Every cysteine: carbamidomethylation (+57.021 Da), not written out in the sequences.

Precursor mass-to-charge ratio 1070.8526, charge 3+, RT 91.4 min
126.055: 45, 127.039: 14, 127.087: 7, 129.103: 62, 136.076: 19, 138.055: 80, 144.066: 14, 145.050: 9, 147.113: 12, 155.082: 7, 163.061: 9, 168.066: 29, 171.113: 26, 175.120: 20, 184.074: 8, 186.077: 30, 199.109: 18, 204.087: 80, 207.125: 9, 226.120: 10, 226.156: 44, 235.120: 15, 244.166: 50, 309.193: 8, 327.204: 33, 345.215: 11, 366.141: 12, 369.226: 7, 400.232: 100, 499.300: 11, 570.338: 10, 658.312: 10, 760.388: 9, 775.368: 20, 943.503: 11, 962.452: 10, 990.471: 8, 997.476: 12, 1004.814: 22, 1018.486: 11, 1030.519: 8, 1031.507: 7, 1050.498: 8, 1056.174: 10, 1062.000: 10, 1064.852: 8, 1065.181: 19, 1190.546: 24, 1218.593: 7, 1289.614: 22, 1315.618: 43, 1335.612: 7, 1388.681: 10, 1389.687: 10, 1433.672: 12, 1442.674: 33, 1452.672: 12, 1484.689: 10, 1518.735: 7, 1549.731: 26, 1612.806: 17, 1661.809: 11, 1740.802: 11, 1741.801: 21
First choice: TPKPSSEYQSISQEVPHPQNTDQASETPK - 90%
Precursor mass error: +7.7 ppm
Explained intensity: 40%
Cleavages seen: 10 of 28
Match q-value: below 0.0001
From protein: Sequestosome-1 (SQSTM1, A0A2Z6E9I4)
Observed mass: 3209.536 Da
Order taken from the database: T1-P2, P4-Q9, S10-V15, P18-D22, Q23-E26
Labelled peaks:
  129.10 y_1-H2O
  136.08 Y immonium
  147.11 y_1
  171.11 a_2
  199.11 b_2
  226.16 y_2-H2O
  244.17 y_2
  309.19 b_3-H2O
  327.20 b_3
  345.22 y_3
  658.31 y_12++
  760.39 y_7
  775.37 y_14++
  1004.81 y_27+++
  1018.49 b_9
  1064.85 p-H2O+++
  1065.18 p-NH3+++
  1315.62 y_12
  1442.67 y_26++
  1452.67 y_13
  1549.73 y_14
  1661.81 b_15
Apparently also in the isolation window: VTYTGTEVVCSNCVAVPQR, charge 2, m/z 1070.52; its peaks: y_1 175.12, y_3 400.23, y_4 499.30, y_5 570.34, y_9 1030.52, y_10 1190.55, y_11 1289.61, y_12 1388.68, b_16 1740.80

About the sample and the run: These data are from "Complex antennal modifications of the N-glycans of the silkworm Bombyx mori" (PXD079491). Species: Bombyx mori. Sample details: extract: HILIC glycopeptide enrichment, trypsin in-solution digest. The protease here was trypsin. Fragmentation was carried out by HCD, with Q Exactive HF as the instrument.